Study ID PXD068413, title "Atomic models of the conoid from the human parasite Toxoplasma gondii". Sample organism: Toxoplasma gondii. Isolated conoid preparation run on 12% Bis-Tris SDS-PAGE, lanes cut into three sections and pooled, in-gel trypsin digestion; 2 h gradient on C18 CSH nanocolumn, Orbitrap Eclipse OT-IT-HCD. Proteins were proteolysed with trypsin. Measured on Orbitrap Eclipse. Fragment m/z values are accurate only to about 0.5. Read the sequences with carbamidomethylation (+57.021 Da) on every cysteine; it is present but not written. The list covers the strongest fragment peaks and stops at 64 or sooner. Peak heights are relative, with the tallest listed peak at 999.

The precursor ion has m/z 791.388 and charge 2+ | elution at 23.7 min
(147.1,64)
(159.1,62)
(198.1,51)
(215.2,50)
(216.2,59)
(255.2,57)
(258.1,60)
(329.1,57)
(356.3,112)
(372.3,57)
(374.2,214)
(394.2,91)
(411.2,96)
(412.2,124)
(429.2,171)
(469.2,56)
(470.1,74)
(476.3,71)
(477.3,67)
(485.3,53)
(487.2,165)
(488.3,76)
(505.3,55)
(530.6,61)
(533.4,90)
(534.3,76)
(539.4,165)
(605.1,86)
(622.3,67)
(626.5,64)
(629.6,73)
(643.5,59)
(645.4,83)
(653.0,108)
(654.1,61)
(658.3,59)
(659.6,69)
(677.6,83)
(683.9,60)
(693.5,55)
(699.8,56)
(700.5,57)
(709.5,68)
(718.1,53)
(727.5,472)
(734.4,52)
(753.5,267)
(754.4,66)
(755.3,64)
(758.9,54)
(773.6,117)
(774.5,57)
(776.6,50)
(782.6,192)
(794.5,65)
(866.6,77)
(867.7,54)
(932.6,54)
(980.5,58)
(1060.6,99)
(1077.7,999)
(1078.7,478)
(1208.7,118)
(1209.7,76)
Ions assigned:
147.1	y1
476.3	y4
533.4	y5
753.5	y7
866.6	y8
980.5	y9
1077.7	y10
539.4	y10++
1208.7	y11
605.1	y11++
159.1	b2
374.2	b4
505.3	b5
372.3	y3-NH3
1060.6	y10-NH3
255.2	b3-H2O
356.3	b4-H2O
487.2	b5-H2O
782.6	parent-H2O++
754.4	y7 isotope
867.7	y8 isotope
1078.7	y10 isotope
1209.7	y11 isotope
Leading candidate: GTNTMPNIGYGSNKK
Estimated confidence: confident
Alternative assignments: -
Mods: none
Formula: C66H108N20O23S
Monoisotopic mass: 1580.7617 Da
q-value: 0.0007
Observed mass: 1580.761 Da